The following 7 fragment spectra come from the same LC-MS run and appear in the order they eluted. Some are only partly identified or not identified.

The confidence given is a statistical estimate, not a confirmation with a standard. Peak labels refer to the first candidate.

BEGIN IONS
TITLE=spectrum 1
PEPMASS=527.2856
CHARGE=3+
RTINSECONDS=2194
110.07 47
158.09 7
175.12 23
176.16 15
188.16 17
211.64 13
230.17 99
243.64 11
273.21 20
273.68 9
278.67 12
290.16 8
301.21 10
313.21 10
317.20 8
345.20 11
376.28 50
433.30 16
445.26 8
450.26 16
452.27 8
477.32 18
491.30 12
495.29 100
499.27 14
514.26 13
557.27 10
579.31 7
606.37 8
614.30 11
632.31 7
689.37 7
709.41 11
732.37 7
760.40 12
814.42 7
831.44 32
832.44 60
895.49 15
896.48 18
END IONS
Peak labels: none made
Call: none found

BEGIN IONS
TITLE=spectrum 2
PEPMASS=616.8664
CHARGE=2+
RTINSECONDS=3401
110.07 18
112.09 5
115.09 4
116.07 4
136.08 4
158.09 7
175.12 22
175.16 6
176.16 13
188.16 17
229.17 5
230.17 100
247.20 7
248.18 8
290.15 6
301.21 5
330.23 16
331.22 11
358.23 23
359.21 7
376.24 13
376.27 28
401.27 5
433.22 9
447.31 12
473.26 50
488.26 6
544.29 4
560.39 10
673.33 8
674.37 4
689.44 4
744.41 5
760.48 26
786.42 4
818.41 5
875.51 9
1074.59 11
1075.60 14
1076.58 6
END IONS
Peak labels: 230.17 -> tag ion, 330.23 -> a1+, 358.23 -> b1+, 376.27 -> y1+, 447.31 -> y2+, 473.26 -> b2+, 544.29 -> b3+, 560.39 -> y3+, 673.33 -> b4+, 689.44 -> y4+, 760.48 -> y5+, 786.42 -> b5+, 875.51 -> y6+
Call: (tmt)-QN(deam)AELAK(tmt)
Certainty: 99%

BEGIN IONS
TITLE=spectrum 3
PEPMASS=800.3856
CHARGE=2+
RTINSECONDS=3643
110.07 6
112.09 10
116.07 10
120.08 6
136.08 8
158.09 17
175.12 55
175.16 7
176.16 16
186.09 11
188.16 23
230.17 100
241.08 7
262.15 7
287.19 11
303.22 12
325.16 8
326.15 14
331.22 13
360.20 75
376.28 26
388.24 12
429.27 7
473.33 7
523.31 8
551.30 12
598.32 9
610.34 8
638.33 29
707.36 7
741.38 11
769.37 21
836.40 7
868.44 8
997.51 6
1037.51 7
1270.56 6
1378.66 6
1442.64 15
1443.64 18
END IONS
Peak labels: 112.09 -> immonium R-NH3, 136.08 -> immonium Y, 158.09 -> y1-NH3+, 175.12 -> y1+, 186.09 -> int. GQ, 230.17 -> tag ion, 303.22 -> a1+, 331.22 -> b1+, 360.20 -> y3+, 388.24 -> b2+, 523.31 -> a3+, 551.30 -> b3+, 610.34 -> a4+, 638.33 -> b4+, 741.38 -> a5+, 769.37 -> b5+, 868.44 -> b6+
Call: (tmt)-TGYSMVQEN(deam)GQR
Certainty: 99%

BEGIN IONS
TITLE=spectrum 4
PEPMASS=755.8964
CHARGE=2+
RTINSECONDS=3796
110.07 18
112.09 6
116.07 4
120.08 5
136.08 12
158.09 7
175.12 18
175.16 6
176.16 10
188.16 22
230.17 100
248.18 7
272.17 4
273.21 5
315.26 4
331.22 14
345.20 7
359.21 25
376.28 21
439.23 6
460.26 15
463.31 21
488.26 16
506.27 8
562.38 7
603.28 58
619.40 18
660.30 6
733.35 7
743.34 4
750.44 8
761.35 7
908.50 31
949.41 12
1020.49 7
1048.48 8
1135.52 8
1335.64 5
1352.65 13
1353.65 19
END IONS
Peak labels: 230.17 -> tag ion, 331.22 -> a1+, 359.21 -> b1+, 376.28 -> y1+, 460.26 -> a2+, 463.31 -> y2+, 488.26 -> b2+, 562.38 -> y3+, 603.28 -> b3+, 619.40 -> y4+, 660.30 -> b4+, 733.35 -> a5+, 743.34 -> b5-H2O+, 750.44 -> y5+, 761.35 -> b5+, 908.50 -> y7+, 949.41 -> b7+, 1020.49 -> a8+, 1048.48 -> b8+, 1135.52 -> b9+
Call: (tmt)-EEN(deam)GTMGVSK(tmt)
Certainty: 99%

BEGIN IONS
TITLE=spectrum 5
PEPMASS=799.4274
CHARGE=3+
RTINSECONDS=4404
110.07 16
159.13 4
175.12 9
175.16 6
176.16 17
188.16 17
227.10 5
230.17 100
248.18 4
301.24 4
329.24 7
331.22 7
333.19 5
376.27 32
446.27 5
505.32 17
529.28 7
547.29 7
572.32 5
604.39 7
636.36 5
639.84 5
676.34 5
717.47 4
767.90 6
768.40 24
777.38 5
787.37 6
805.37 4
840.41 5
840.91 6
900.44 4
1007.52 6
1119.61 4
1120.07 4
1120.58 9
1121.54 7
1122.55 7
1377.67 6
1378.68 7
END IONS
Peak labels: 230.17 -> tag ion, 331.22 -> b1+, 376.27 -> y1+, 505.32 -> y2+, 529.28 -> b3-H2O+, 547.29 -> b3+, 604.39 -> y3+, 676.34 -> b4+, 717.47 -> y4+, 777.38 -> a5+, 787.37 -> b5-H2O+, 805.37 -> b5+, 840.41 -> b11++, 840.91 -> b11++ iso1, 1119.61 -> y8+
Call: (tmt)-TSEEEK(tmt)N(deam)GSEELVEK(tmt)
Certainty: 95%

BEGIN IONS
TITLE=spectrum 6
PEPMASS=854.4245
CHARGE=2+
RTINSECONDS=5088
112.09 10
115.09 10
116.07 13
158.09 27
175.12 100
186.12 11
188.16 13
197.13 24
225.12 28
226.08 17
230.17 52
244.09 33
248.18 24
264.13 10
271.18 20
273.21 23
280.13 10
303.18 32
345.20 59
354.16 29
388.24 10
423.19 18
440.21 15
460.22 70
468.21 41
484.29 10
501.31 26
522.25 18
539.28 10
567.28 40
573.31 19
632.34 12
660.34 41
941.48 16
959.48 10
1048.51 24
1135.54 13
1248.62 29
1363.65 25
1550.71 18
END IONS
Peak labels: 112.09 -> immonium R-NH3, 158.09 -> y1-NH3+, 175.12 -> y1+, 230.17 -> tag ion, 303.18 -> y3+, 345.20 -> b1+, 460.22 -> b2+, 573.31 -> b3+, 632.34 -> a4+, 660.34 -> b4+, 941.48 -> b7-H2O+, 959.48 -> b7+, 1048.51 -> y10+, 1135.54 -> y11+, 1248.62 -> y12+, 1363.65 -> y13+
Call: (tmt)-N(deam)DLSPTTVMSEGAR
Certainty: 99%

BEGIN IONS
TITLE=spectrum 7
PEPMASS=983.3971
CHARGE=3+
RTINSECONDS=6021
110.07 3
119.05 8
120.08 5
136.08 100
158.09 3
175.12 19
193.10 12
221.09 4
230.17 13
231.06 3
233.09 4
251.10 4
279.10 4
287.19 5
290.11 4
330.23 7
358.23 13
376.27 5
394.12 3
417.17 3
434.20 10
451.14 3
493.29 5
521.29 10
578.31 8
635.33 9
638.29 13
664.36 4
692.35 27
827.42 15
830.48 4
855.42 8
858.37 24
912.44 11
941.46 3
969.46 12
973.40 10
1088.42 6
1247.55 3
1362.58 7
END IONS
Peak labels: 120.08 -> immonium F, 136.08 -> immonium Y, 158.09 -> y1-NH3+, 175.12 -> y1+, 193.10 -> int. YG-CO, 221.09 -> int. YG, 230.17 -> tag ion, 231.06 -> int. DD, 251.10 -> int. YD-CO, 279.10 -> int. YD, 287.19 -> b1+, 330.23 -> a2+, 358.23 -> b2+, 394.12 -> int. YDD, 417.17 -> y4-NH3+, 434.20 -> y4+, 451.14 -> int. GYDD, 493.29 -> a3+, 521.29 -> b3+, 578.31 -> b4+, 635.33 -> b5+, 638.29 -> y6+, 664.36 -> a6+, 692.35 -> b6+, 827.42 -> a7+, 855.42 -> b7+, 858.37 -> y8+, 912.44 -> b8+, 941.46 -> a9+, 969.46 -> b9+, 973.40 -> y9+, 1088.42 -> y10+, 1247.55 -> b11+, 1362.58 -> b12+
Call: (tmt)-GAYGGGYGGYDDYN(deam)GYN(deam)DGYGFGSDR
Certainty: 90%

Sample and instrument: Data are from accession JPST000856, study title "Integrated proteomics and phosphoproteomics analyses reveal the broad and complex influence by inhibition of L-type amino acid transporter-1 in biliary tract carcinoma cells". The origin of the sample is Homo sapiens. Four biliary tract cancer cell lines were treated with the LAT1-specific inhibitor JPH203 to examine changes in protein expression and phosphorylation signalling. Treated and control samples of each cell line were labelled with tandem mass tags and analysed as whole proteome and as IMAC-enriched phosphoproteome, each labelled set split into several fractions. Conditions of this sample: strain: KKU-100; material: biliary tract cancer cells; extract: whole proteome. Proteolysis: trypsin. The data come from Q Exactive.